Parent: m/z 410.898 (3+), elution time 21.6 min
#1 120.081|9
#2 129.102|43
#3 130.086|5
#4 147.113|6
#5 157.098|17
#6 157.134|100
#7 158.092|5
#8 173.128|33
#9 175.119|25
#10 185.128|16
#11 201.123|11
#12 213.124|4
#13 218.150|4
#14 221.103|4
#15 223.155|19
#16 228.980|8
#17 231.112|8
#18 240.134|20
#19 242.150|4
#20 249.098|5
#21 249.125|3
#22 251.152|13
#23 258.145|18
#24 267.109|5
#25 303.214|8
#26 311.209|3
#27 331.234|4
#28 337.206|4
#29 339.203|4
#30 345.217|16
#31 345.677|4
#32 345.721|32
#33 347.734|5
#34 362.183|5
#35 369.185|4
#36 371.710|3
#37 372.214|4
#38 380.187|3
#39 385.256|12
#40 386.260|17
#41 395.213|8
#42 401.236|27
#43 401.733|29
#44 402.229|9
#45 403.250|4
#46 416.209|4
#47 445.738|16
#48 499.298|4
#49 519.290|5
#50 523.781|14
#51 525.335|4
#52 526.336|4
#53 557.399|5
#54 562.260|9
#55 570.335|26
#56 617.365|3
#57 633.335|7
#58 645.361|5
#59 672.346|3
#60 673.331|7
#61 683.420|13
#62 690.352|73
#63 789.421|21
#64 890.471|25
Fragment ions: 129.102 y1-H2O; 130.086 y1-NH3; 147.113 y1; 157.134 a2; 185.128 b2; 240.134 internal GVT-H2O; 242.150 b3; 258.145 internal GVT; 303.214 y2; 345.677 y6++; 395.213 y7++; 445.738 y8++; 519.290 y4; 523.781 y10++; 633.335 y5; 672.346 y6-H2O; 673.331 y6-NH3; 690.352 y6; 789.421 y7; 890.471 y8
Best candidate: AIGVTVGNTDRK (almost certain)
Modifications: none
Share of listed intensity explained: 48%
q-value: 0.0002

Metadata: The sample: organism: Metallosphaera javensis and Candidatus Micrarchaeota ARM-1; material: whole cells; treatment: co-culture with symbiont ARM-1. The protease used was trypsin. Which instrument and fragmentation? Orbitrap Exploris 480 and HCD.